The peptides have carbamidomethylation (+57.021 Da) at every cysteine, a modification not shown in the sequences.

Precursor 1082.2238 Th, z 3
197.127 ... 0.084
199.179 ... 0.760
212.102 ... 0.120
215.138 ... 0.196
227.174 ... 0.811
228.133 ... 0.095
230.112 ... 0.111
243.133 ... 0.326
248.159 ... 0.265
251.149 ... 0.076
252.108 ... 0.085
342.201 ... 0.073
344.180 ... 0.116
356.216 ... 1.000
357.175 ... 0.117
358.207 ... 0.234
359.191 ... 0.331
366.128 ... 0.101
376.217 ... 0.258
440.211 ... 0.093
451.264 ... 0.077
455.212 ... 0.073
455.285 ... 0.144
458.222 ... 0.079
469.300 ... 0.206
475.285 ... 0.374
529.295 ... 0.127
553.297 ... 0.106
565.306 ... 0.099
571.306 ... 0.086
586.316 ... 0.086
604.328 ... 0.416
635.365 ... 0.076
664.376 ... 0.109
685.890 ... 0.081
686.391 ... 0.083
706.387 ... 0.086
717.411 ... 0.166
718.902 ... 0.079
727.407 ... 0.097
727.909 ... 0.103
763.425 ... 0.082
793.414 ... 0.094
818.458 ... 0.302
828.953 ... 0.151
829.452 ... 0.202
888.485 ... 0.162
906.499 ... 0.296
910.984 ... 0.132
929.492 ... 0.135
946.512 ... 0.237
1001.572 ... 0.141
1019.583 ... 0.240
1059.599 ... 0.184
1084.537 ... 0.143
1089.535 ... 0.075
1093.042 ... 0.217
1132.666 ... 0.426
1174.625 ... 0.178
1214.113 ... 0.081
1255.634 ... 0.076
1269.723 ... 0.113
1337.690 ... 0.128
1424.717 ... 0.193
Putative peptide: ILEIVNHSILHTTAN(deam)YSYDIQTIEVQTK - moderate; or ILEIVNHSILHTTANYSYDIQTIEVQTK picked at isotope +1 - very low
From protein: GCN5-related N-acetyltransferase (Fjoh_2779, A5FG65); Position in protein: 16-43; Precursor neutral mass: 3243.650 Da
Fragment assignments (top candidate): [(248.16, "y2 +TK"), (376.22, "y3 +Q"), (475.29, "y4 +V"), (604.33, "y5 +E"), (717.41, "y6 +I"), (818.46, "y7 +T"), (946.51, "y8 +Q"), (1059.60, "y9 +I"), (1174.63, "y10 +D"), (1337.69, "y11 +Y"), (1424.72, "y12 +S"), (227.17, "b2 +IL"), (356.22, "b3 +E"), (469.30, "b4 +I"), (906.50, "b8"), (1019.58, "b9 +I"), (1132.67, "b10 +L"), (1269.72, "b11 +H"), (635.37, "b11^2"), (685.89, "b12^2 +T"), (829.45, "b15^2 +TAN(deam)"), (910.98, "b16^2 +Y"), (1214.11, "b21^2"), (358.21, "y3-18"), (359.19, "y3-17"), (586.32, "y5-18"), (929.49, "y8-17"), (888.49, "b8-18"), (1001.57, "b9-18"), (727.41, "b13-18^2"), (763.43, "b14-17^2"), (1084.54, "b19-18^2"), (1255.63, "b22-18^2"), (199.18, "a2"), (197.13, "int. TI-18"), (212.10, "int. QT-18"), (215.14, "int. TI"), (228.13, "int. VQ"), (230.11, "int. QT"), (243.13, "int. LE"), (251.15, "int. LH"), (252.11, "int. NH"), (342.20, "int. EIV"), (344.18, "int. TIE"), (357.18, "int. DIQ"), (366.13, "int. N(deam)YS"), (451.26, "int. HSIL"), (455.29, "int. LEIV"), (458.22, "int. DIQT"), (686.39, "b12^2 13C"), (727.91, "b13-18^2 13C")]

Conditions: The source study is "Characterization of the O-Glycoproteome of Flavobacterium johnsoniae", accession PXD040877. In terms of species, the sample is from Flavobacterium johnsoniae UW101. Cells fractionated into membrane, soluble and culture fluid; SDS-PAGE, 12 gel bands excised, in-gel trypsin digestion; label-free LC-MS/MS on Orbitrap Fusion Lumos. Recorded for this sample: strain: UW101; material: soluble fraction; extract: SDS-PAGE gel bands, trypsin digest. The peptides come from proteins digested with trypsin. The instrument used was Orbitrap Fusion Lumos.